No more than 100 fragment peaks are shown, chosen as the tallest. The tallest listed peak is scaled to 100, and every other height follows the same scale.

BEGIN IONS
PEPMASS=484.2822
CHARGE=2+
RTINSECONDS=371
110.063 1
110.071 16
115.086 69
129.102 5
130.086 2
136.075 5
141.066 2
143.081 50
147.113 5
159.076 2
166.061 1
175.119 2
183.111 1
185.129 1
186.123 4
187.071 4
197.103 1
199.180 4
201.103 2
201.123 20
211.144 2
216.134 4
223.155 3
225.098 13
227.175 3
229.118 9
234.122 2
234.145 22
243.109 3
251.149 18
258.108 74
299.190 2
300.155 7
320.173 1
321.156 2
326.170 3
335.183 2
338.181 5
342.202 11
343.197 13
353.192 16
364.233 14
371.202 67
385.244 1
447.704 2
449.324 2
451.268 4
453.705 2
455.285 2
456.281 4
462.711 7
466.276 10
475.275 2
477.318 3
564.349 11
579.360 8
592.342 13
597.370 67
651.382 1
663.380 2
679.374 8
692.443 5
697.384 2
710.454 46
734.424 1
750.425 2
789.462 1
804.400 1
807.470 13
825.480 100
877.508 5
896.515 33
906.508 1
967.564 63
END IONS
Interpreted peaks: 147.113 is y1 +K; 234.145 is y2 +S; 371.202 is y3 +H; 299.190 is y5^2 +LL; 710.454 is y6 +L; 825.480 is y7 +D; 896.515 is y8 +A; 143.081 is b2 +AA; 258.108 is b3 +D; 734.424 is b7; 129.102 is y1-H2O; 130.086 is y1-NH3; 216.134 is y2-H2O; 353.192 is y3-H2O; 466.276 is y4-H2O; 692.443 is y6-H2O; 807.470 is y7-H2O; 115.086 is a2; 475.275 is prec-H2O^2; 159.076 is int AD-CO; 187.071 is int AD; 197.103 is int HS-CO; 199.180 is int LL-CO; 201.123 is int DL-CO; 223.155 is int LH-CO; 225.098 is int HS; 227.175 is int LL; 229.118 is int DL; 251.149 is int LH; 300.155 is int ADL; 320.173 is int LHS-H2O; 338.181 is int LHS; 342.202 is int DLL; 364.233 is int LLH; 451.268 is int LLHS; 455.285 is int DLLL; 477.318 is int LLLH; 110.071 is Imm-H
Putative IDs:
- AADLLLHSK (prob. 99%)
Modified residues: none; Precursor error: +0.0 ppm; Explained intensity: 73%; Measured neutral mass: 966.550 Da

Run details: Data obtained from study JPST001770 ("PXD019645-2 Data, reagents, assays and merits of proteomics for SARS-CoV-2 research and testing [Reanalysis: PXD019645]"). The enzyme used for digestion was trypsin. Instrument for these spectra: Orbitrap Fusion Lumos.